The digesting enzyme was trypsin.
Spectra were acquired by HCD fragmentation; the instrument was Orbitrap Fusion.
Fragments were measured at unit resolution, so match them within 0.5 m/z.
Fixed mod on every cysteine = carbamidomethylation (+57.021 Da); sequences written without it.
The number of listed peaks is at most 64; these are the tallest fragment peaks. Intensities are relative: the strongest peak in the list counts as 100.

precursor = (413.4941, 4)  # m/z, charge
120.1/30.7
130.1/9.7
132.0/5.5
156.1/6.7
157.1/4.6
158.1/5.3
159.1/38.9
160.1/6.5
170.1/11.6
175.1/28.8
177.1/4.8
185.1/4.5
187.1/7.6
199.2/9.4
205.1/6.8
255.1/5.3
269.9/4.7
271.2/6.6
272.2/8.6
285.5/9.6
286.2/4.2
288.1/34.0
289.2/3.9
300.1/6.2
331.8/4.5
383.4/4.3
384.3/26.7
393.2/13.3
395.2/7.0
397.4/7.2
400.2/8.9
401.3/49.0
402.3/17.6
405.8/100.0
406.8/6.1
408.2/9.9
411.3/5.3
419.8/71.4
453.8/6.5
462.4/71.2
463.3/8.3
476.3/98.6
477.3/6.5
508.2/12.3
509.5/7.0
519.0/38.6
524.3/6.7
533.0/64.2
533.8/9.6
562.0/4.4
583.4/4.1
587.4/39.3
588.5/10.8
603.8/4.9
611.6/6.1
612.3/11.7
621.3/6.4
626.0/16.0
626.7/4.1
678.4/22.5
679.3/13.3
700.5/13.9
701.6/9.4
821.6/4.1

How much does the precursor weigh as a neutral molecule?
Taking the proton mass 1.00728 off the m/z and then multiplying by 4 gives 1649.947 Da.

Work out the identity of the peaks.
159.1  W immonium
175.1  y1
288.1  y2
384.3  b6^2 or y3-17
400.2  b3
401.3  y3
402.3  y3 iso1
419.8  b7^2
476.3  b8^2
533.0  b9^2
587.4  y4
588.5  y4 iso1
626.0  b10^2
700.5  y5

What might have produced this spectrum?
1) RQDRPNAILWLIR: very strong, 99%

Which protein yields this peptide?
Uncharacterized protein (TK0001_1159, A0A1P8QNZ6), residues 103 to 115; the same sequence is also encoded elsewhere (other genes: 1).

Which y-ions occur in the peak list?
y1, y2, y3, y4 and y5.

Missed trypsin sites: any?
Total missed: 1 (after R1).